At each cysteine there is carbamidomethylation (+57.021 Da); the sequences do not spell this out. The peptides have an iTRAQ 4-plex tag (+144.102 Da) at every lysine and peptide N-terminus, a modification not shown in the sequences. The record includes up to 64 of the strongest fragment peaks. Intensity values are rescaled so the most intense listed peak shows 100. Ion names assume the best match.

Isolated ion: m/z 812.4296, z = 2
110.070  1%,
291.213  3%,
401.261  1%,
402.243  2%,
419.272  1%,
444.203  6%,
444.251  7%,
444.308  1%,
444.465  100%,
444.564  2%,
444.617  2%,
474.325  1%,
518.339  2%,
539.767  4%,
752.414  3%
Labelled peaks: 291.213 -> y1, 419.272 -> y2, 518.339 -> y3, 474.325 -> b2, 752.414 -> b4, 401.261 -> y2-H2O, 402.243 -> y2-NH3, 110.070 -> imm(H)
Ranking:
1. GKYDCGHVQK 90%
Calculated monoisotopic mass: 1622.8564 Da
Bond coverage: 5 of 9
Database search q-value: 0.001
Protein match: Small ribosomal subunit protein uS12m (MRPS12, O15235)
Location: 128-137
Observed mass: 1622.845 Da
Stretches of unproven order: G1-K2, Y3-D4, C5-H7

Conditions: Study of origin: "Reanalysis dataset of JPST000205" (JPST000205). The biological source of the sample is Homo sapiens. The sample: strain: HCT116; material: cells; health: colorectal cancer; itraq mix: metastatic clone (116, 117) vs non-metastatic parent clone (114, 115). Enzymatic digestion was performed using trypsin. Which instrument? LTQ Orbitrap Velos.